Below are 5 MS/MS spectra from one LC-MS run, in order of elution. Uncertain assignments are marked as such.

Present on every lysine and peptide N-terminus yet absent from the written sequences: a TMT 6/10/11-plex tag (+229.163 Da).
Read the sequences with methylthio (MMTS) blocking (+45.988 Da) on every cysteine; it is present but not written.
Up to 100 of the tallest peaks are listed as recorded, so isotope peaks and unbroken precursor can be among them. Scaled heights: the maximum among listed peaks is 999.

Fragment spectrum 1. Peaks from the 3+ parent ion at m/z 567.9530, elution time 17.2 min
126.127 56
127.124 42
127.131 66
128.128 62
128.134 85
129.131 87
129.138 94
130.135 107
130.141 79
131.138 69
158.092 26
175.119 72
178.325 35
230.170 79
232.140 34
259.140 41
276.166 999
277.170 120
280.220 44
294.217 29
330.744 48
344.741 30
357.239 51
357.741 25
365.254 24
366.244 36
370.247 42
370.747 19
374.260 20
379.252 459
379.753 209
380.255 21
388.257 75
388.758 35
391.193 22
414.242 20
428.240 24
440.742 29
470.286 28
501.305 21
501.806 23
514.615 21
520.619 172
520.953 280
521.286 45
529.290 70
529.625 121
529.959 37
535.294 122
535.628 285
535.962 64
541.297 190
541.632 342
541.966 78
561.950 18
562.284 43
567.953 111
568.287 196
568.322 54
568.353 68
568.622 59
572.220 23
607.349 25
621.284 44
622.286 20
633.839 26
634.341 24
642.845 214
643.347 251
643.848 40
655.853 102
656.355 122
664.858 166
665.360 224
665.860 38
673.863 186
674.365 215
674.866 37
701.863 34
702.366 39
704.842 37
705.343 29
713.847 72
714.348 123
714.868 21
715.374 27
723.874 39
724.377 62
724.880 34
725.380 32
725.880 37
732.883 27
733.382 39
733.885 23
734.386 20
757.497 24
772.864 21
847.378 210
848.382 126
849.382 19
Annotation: y1 = 175.119; y2 = 276.166; y3 = 391.193; y5 = 621.284; y7 = 847.378; b1++ = 294.217; b2++ = 344.741; b3++ = 428.240; b8++ = 713.847; y1-NH3 = 158.092; y2-NH3 = 259.140; b3-H3PO4 = 757.497; b3-H3PO4++ = 379.252; b7-H3PO4++ = 607.349; b8-H3PO4++ = 664.858; b8-H2O++ = 704.842; parent-H3PO4+++ = 535.294; parent-H2O+++ = 561.950; parent+++ = 567.953; PETED internal = 572.220; cleaved tag = 230.170; reporter ion = 126.127; reporter ion = 127.124; reporter ion = 127.131; reporter ion = 128.128; reporter ion = 128.134; reporter ion = 129.131; reporter ion = 129.138; reporter ion = 130.135; reporter ion = 130.141; reporter ion = 131.138; y2 13C = 277.170; b3-H3PO4++ 13C = 379.753; b3-H3PO4++ 13C2 = 380.255; parent+++ 13C = 568.287; parent+++ 13C2 = 568.622; y5 13C = 622.286; b8-H3PO4++ 13C = 665.360; b8-H3PO4++ 13C2 = 665.860; b8-H2O++ 13C = 705.343; b8++ 13C = 714.348; y7 13C = 848.382; y7 13C2 = 849.382
Best candidate: KTS(+79.97)PETEDTR
Confidence in the match: very high
Mods: phosphorylation on S3

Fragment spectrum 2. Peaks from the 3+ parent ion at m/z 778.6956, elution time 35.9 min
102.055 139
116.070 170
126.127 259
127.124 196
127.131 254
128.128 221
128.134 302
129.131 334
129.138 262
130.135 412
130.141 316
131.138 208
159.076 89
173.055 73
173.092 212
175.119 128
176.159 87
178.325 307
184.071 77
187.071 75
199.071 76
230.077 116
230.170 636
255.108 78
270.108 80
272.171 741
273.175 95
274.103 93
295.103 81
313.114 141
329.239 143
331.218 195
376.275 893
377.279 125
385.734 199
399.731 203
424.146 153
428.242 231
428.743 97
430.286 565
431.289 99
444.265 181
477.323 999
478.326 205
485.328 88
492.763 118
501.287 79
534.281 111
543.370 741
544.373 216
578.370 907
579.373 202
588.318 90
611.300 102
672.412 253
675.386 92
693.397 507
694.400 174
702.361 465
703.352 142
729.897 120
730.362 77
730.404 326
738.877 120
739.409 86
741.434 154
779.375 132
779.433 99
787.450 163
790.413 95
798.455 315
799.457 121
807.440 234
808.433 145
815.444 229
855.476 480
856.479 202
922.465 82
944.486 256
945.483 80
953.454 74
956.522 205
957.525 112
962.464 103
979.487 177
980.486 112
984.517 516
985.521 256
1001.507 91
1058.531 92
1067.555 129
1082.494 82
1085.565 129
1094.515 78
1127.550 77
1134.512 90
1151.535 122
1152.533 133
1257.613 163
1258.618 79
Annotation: y1 = 376.275; y2 = 477.323; y3 = 578.370; y4 = 693.397; y5 = 807.440; y6 = 922.465; y7 = 979.487; y8 = 1094.515; y9 = 1151.535; b1 = 331.218; b2 = 430.286; b3 = 543.370; b4 = 672.412; b7 = 953.454; b8 = 1082.494; y4-H2O = 675.386; y5-NH3 = 790.413; y7-NH3 = 962.464; y9-NH3 = 1134.512; b5-H3PO4 = 741.434; b6-H3PO4 = 798.455; b7-H3PO4 = 855.476; b8-H3PO4 = 984.517; b9-H3PO4 = 1085.565; b11-H3PO4 = 1257.613; TG internal = 159.076; GD internal = 173.055; GE internal = 187.071; DN internal = 230.077; TGD internal = 274.103; immonium E = 102.055; cleaved tag = 230.170; reporter ion = 126.127; reporter ion = 127.124; reporter ion = 127.131; reporter ion = 128.128; reporter ion = 128.134; reporter ion = 129.131; reporter ion = 129.138; reporter ion = 130.135; reporter ion = 130.141; reporter ion = 131.138; y1 13C = 377.279; b2 13C = 431.289; y2 13C = 478.326; b3 13C = 544.373; y3 13C = 579.373; y4 13C = 694.400; b6-H3PO4 13C = 799.457; b7-H3PO4 13C = 856.479; y7 13C = 980.486; b8-H3PO4 13C = 985.521; y9 13C = 1152.533; b11-H3PO4 13C = 1258.618
Best candidate: TVLES(+79.97)GGETGDGDNDTTK
Confidence in the match: very high
Mods: phosphorylation on S5

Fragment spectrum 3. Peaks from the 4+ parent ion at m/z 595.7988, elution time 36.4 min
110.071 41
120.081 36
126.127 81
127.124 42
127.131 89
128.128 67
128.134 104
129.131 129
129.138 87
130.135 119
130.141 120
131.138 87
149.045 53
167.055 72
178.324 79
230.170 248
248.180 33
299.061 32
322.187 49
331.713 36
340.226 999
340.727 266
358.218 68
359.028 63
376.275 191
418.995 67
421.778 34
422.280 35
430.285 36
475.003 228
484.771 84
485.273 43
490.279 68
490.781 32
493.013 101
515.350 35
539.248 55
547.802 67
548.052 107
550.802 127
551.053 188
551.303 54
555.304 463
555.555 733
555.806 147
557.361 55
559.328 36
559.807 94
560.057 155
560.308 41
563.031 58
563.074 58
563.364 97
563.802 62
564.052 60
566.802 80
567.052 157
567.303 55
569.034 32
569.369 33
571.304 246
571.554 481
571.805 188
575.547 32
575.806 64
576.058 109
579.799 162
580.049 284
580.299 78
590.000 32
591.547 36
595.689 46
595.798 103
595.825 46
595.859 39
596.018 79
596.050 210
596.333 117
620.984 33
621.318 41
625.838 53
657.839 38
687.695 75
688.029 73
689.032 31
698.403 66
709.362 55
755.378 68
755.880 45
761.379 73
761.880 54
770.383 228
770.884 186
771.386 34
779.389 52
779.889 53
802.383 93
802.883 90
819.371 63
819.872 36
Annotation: y1 = 376.275; y3++ = 340.226; y10++ = 657.839; b2 = 430.285; b3 = 559.328; b4++ = 358.218; y2-NH3 = 515.350; y3-NH3++ = 331.713; y10-CH4SO++ = 625.838; b4-NH3 = 698.403; b7-H3PO4++ = 484.771; b9-H3PO4++ = 563.802; b14-H3PO4++ = 802.383; parent-H3PO4++++ = 571.304; parent-CH4SO++++ = 579.799; parent-NH3++++ = 591.547; parent++++ = 595.798; immonium F = 120.081; cleaved tag = 230.170; reporter ion = 126.127; reporter ion = 127.124; reporter ion = 127.131; reporter ion = 128.128; reporter ion = 128.134; reporter ion = 129.131; reporter ion = 129.138; reporter ion = 130.135; reporter ion = 130.141; reporter ion = 131.138; y3++ 13C = 340.727; b7-H3PO4++ 13C = 485.273; parent-H3PO4++++ 13C = 571.554; parent-H3PO4++++ 13C2 = 571.805; parent-CH4SO++++ 13C = 580.049; parent-CH4SO++++ 13C2 = 580.299; b14-H3PO4++ 13C = 802.883
Best candidate: SLERPSS(+79.97)SASM(+15.99)AGDFRK
Confidence in the match: low
Next best: SLERPS(+79.97)SSASM(+15.99)AGDFRK [very low]
The peaks do not settle the modification site.

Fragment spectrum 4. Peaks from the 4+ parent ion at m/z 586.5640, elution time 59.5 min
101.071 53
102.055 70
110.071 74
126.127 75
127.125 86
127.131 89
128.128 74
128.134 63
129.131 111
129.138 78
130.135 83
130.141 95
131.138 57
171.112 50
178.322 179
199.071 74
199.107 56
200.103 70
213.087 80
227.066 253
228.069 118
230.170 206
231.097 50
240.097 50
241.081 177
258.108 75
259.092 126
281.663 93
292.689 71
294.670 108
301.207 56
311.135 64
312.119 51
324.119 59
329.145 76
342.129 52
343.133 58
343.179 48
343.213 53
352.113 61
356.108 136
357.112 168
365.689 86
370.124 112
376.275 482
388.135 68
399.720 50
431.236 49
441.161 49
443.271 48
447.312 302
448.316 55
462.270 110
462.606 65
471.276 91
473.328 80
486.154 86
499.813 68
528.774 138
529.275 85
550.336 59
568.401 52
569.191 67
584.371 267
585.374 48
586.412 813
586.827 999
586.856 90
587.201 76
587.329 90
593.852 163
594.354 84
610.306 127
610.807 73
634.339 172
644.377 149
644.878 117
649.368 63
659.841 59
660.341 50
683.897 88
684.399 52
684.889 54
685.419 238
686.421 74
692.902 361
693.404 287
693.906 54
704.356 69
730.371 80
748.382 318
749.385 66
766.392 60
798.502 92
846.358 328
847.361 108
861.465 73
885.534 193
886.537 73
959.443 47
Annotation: y1 = 376.275; y2 = 447.312; y3 = 584.371; y3++ = 292.689; y4 = 685.419; y4++ = 343.213; y5 = 798.502; y6 = 885.534; y6++ = 443.271; y7++ = 499.813; y8++ = 550.336; y9++ = 593.852; y10++ = 644.377; y11++ = 692.902; y11+++ = 462.270; b1 = 301.207; b5 = 846.358; b6 = 959.443; y11-H2O++ = 683.897; b3-H3PO4 = 471.276; b4-H3PO4 = 634.339; b5-H3PO4 = 748.382; b6-H3PO4 = 861.465; PT-CO internal = 171.112; PT internal = 199.107; immonium H = 110.071; cleaved tag = 230.170; reporter ion = 126.127; reporter ion = 127.125; reporter ion = 127.131; reporter ion = 128.128; reporter ion = 128.134; reporter ion = 129.131; reporter ion = 129.138; reporter ion = 130.135; reporter ion = 130.141; reporter ion = 131.138; y2 13C = 448.316; y11+++ 13C = 462.606; y3 13C = 585.374; y9++ 13C = 594.354; y10++ 13C = 644.878; y11-H2O++ 13C = 684.399; y4 13C = 686.421; y11++ 13C = 693.404; y11++ 13C2 = 693.906; b5-H3PO4 13C = 749.385; b5 13C = 847.361; y6 13C = 886.537
Best candidate: ATS(+79.97)YNLPTSTLSLTHAK
Confidence in the match: moderate
Next best: AT(+79.97)SYNLPTSTLSLTHAK [very low]
The peaks do not settle the modification site.

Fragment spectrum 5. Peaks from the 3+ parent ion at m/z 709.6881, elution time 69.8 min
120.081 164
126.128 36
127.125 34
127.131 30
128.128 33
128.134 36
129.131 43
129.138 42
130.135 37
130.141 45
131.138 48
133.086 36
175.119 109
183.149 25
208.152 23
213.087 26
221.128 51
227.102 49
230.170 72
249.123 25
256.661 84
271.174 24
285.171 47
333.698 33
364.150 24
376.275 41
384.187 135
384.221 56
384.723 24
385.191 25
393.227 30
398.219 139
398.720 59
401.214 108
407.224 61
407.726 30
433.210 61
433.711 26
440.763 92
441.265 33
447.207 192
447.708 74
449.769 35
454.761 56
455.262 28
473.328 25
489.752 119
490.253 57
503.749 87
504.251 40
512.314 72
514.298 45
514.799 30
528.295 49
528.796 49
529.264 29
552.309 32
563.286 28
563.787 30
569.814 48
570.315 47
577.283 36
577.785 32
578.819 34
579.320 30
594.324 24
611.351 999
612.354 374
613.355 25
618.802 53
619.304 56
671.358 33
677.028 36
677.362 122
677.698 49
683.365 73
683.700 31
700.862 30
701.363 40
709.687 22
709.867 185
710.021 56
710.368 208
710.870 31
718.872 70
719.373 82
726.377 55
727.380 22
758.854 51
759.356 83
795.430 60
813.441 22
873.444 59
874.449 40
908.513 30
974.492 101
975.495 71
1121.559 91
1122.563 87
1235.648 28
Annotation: y1 = 175.119; y3 = 401.214; y4 = 514.298; y5 = 611.351; y6 = 726.377; y7 = 873.444; y8 = 974.492; y9 = 1121.559; b6++ = 447.207; b7++ = 503.749; b8++ = 577.283; b11++ = 758.854; y3-NH3 = 384.187; y5-NH3 = 594.324; b3-H3PO4 = 512.314; b3-H3PO4++ = 256.661; b4-H3PO4++ = 285.171; b5-H3PO4++ = 333.698; b6-H3PO4 = 795.430; b6-H3PO4++ = 398.219; b7-H3PO4 = 908.513; b7-H3PO4++ = 454.761; b8-H3PO4++ = 528.295; b9-H3PO4++ = 578.819; b9-H2O++ = 618.802; parent-H3PO4+++ = 677.028; parent+++ = 709.687; DP internal = 213.087; FT-CO internal = 221.128; PE internal = 227.102; FT internal = 249.123; TFD internal = 364.150; immonium F = 120.081; cleaved tag = 230.170; reporter ion = 126.128; reporter ion = 127.125; reporter ion = 127.131; reporter ion = 128.128; reporter ion = 128.134; reporter ion = 129.131; reporter ion = 129.138; reporter ion = 130.135; reporter ion = 130.141; reporter ion = 131.138; y3-NH3 13C = 385.191; b6-H3PO4++ 13C = 398.720; b6++ 13C = 447.708; b7-H3PO4++ 13C = 455.262; b7++ 13C = 504.251; b8-H3PO4++ 13C = 528.796; b8++ 13C = 577.785; b9-H3PO4++ 13C = 579.320; y5 13C = 612.354; y5 13C2 = 613.355; b9-H2O++ 13C = 619.304; parent+++ 13C = 710.021; y6 13C = 727.380; b11++ 13C = 759.356; y7 13C = 874.449; y8 13C = 975.495; y9 13C = 1122.563
Best candidate: RGS(+79.97)GPEIFTFDPLPER
Confidence in the match: very high
Mods: phosphorylation on S3

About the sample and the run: Material from Mus musculus was analysed. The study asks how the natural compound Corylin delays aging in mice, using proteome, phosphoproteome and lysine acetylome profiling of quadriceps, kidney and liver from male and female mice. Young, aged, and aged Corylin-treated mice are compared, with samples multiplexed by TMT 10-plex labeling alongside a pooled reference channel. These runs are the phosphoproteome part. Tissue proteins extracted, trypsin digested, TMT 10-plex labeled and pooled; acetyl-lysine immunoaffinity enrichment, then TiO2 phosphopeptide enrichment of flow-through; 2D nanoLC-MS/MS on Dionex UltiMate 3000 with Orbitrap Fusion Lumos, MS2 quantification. Sample details: strain: C57BL/6J; material: quadriceps muscle; extract: TiO2 phosphopeptide enrichment (acetyl-lysine flow-through); sex: female; mixed groups: young, aged, aged + Corylin, pooled reference. The sample was digested using trypsin. Run on Orbitrap Fusion Lumos.